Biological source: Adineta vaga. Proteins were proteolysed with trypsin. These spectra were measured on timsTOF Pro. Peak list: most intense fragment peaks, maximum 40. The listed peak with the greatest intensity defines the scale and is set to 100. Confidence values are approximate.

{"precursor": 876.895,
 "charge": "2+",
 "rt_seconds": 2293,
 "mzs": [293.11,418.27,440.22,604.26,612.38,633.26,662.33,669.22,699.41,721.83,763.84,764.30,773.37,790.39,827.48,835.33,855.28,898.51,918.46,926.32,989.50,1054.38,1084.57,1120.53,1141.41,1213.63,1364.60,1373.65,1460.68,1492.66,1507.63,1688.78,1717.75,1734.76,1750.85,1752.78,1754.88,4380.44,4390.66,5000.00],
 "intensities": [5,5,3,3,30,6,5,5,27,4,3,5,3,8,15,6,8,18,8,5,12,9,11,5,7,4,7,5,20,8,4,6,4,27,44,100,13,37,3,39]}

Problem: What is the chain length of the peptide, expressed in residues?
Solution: 15 residues in total.

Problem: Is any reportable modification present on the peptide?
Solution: Yes. Present: carbamidomethylation on C4.

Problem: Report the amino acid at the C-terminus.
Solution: R, arginine.

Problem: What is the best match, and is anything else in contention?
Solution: YESC(cam)EGEAQSPINIR
Certainty: secure

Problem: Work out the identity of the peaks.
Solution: y5 (612.38); y6 (699.41); y7 (827.48); y8 (898.51); y10 (1084.57); y11 (1213.63); y12 (1373.65); y13 (1460.68); b5 (669.22); b7 (855.28); b8 (926.32); b9 (1054.38); b10 (1141.41); y13-H2O++ (721.83); precursor (1752.78)